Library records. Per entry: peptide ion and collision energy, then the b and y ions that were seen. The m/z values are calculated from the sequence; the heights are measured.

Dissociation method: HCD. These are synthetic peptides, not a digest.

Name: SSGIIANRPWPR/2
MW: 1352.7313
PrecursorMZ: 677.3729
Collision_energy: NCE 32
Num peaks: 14
175.119 59 y1
232.093 59 b3
272.172 48 y2
345.177 83 b4
458.261 14 b5
505.288 16 y8(2+)
555.304 100 y4
590.341 16 y10(2+)
633.857 12 y11(2+)
799.442 59 b8
896.485 30 y7
1009.569 22 y8
1082.574 55 b10
1179.627 35 b11

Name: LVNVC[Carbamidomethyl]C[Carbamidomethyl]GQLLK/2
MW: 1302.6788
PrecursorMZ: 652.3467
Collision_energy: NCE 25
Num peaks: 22
147.113 19 y1
213.160 42 b2
260.197 10 y2
327.203 44 b3
373.281 7 y3
426.271 12 b4
439.715 8 y7(2+)
489.249 4 y8(2+)
501.340 2 y4
546.270 39 y9(2+)
558.361 10 y5
586.302 3 b5
595.805 10 y10(2+)
718.392 24 y6
746.332 2 b6
878.422 100 y7
931.412 3 b8
977.491 33 y8
1044.496 6 b9
1091.534 97 y9
1157.581 4 b10
1190.602 3 y10

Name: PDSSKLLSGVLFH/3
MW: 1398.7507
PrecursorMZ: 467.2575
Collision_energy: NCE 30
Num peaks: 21
156.077 100 y1
213.087 19 b2
258.152 3 y4(2+)
300.119 8 b3
303.145 39 y2
314.669 13 b6(2+)
371.211 7 b7(2+)
387.151 7 b4
416.229 24 y3
507.311 5 y9(2+)
515.246 16 b5
550.827 6 y10(2+)
572.319 21 y5
594.343 13 y11(2+)
628.330 12 b6
651.856 22 y12(2+)
659.351 54 y6
772.435 27 y7
885.519 14 y8
984.536 4 b10
1097.620 5 b11

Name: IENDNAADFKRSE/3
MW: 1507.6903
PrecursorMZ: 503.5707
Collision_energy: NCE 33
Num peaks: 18
148.060 68 y1
235.092 4 y2
243.134 43 b2
333.682 18 y5(2+)
391.194 39 y3
426.714 9 y7(2+)
462.233 17 y8(2+)
519.254 37 y9(2+)
559.759 6 b10(2+)
576.768 32 y10(2+)
633.789 100 y11(2+)
666.357 41 y5
698.310 77 y12(2+)
781.384 46 y6
852.421 56 y7
923.458 30 y8
1037.501 12 y9
1152.528 6 y10

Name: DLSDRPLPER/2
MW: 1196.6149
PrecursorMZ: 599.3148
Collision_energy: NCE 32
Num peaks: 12
175.119 35 y1
229.118 7 b2
316.150 2 b3
384.230 59 y6(2+)
401.214 8 y3
441.743 2 y7(2+)
485.259 4 y8(2+)
541.801 100 y9(2+)
587.278 10 b5
611.351 28 y5
797.415 9 b7
1023.511 14 b9

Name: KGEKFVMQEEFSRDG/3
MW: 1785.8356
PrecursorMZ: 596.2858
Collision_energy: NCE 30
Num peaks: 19
315.166 9 b3
345.203 7 b6(2+)
347.167 7 y3
410.723 12 b7(2+)
434.199 43 y4
443.261 10 b4
539.273 12 b9(2+)
581.268 98 y5
603.795 8 b10(2+)
677.329 4 b11(2+)
689.398 24 b6
710.310 85 y6
736.846 7 y12(2+)
801.367 5 y13(2+)
820.439 21 b7
829.878 30 y14(2+)
839.353 100 y7
967.412 49 y8
1098.452 23 y9

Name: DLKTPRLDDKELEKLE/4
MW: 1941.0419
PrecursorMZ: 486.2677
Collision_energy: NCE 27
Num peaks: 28
148.060 35 y1
229.118 13 b2
261.145 6 y2
316.187 7 y5(2+)
356.211 4 b6(2+)
389.239 13 y3
394.887 6 b10(3+)
412.753 4 b7(2+)
437.902 24 b11(3+)
444.755 7 y7(2+)
458.261 16 b4
470.267 31 b8(2+)
475.596 9 b12(3+)
495.603 7 y12(3+)
502.269 34 y8(2+)
518.282 21 y4
527.780 13 b9(2+)
529.286 42 y13(3+)
561.309 13 b14(3+)
571.984 100 y14(3+)
591.828 20 b10(2+)
599.004 12 b15(3+)
609.679 6 y15(3+)
631.366 21 y5
656.349 5 b11(2+)
711.415 5 b6
742.901 7 y12(2+)
793.425 6 y13(2+)

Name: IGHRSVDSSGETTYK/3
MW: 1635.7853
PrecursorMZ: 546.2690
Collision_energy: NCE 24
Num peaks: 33
147.113 8 y1
171.113 7 b2
232.640 1 b4(2+)
276.156 3 b5(2+)
308.172 4 b3
310.176 6 y2
325.690 25 b6(2+)
383.204 52 b7(2+)
393.187 5 y7(2+)
411.224 3 y3
426.720 24 b8(2+)
436.703 3 y8(2+)
464.273 1 b4
470.236 18 b9(2+)
498.746 4 b10(2+)
512.271 12 y4
563.268 13 b11(2+)
613.792 5 b12(2+)
641.314 5 y5
650.373 6 b6
664.315 6 b13(2+)
665.318 14 y12(2+)
698.336 27 y6
733.847 27 y13(2+)
745.847 3 b14(2+)
762.358 100 y14(2+)
765.400 8 b7
785.368 19 y7
852.432 3 b8
872.400 30 y8
939.464 1 b9
987.427 16 y9
1086.495 1 y10

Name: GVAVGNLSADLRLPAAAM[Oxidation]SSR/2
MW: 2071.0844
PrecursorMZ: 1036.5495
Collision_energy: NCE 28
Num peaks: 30
157.097 1 b2
175.119 8 y1
228.134 8 b3
262.151 3 y2
327.203 2 b4
349.183 4 y3
498.267 2 b6
538.287 2 y10(2+)
567.255 2 y5
594.830 100 y11(2+)
611.351 5 b7
652.343 3 y12(2+)
687.862 1 y13(2+)
698.383 2 b8
731.378 2 y14(2+)
769.420 2 b9
787.920 2 y15(2+)
806.383 10 y8
873.452 1 y17(2+)
884.447 24 b10
919.467 7 y9
922.986 2 y18(2+)
997.531 4 b11
1008.039 2 y20(2+)
1153.632 5 b12
1188.652 25 y11
1266.716 5 b13
1505.844 2 b16
1897.980 2 b20
1916.002 1 y19

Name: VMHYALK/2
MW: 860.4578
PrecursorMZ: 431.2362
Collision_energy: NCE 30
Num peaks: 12
147.113 45 y1
231.116 8 b2
260.197 13 y2
316.182 84 y5(2+)
331.234 28 y3
368.175 32 b3
381.702 49 y6(2+)
494.297 61 y4
602.276 30 b5
631.356 100 y5
715.360 7 b6
762.397 48 y6

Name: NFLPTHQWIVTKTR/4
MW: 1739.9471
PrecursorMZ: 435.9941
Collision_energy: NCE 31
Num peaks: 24
175.119 20 y1
253.158 15 y4(2+)
262.119 14 b2
276.167 20 y2
302.692 16 y5(2+)
359.235 4 y6(2+)
375.203 3 b3
390.224 13 y9(3+)
404.262 22 y3
423.907 13 y10(3+)
452.274 7 y7(2+)
456.258 100 y11(3+)
493.953 8 y12(3+)
505.309 86 y4
516.303 15 y8(2+)
542.975 4 y13(3+)
584.833 47 y9(2+)
604.378 85 y5
618.830 8 b10(2+)
635.357 26 y10(2+)
683.883 29 y11(2+)
717.462 17 y6
903.541 16 y7
1031.600 12 y8

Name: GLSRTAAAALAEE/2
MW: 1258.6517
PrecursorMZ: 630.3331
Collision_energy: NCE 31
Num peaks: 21
148.060 27 y1
171.113 1 b2
277.103 23 y2
348.140 18 y3
364.706 10 b8(2+)
400.225 47 b9(2+)
414.246 3 b4
456.767 32 b10(2+)
461.224 5 y4
492.285 9 b11(2+)
515.294 1 b5
532.261 2 y5
556.807 1 b12(2+)
586.331 6 b6
657.368 11 b7
728.405 26 b8
799.442 100 b9
912.526 67 b10
983.563 58 b11
1089.553 1 y11
1112.606 10 b12

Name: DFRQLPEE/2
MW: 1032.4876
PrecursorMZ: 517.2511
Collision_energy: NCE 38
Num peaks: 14
148.060 59 y1
263.103 6 b2
274.135 7 b4(2+)
277.103 11 y2
330.677 2 b5(2+)
374.156 59 y3
379.203 3 b6(2+)
419.204 62 b3
487.240 3 y4
547.262 100 b4
660.346 97 b5
757.399 2 b6
771.400 12 y6
886.442 15 b7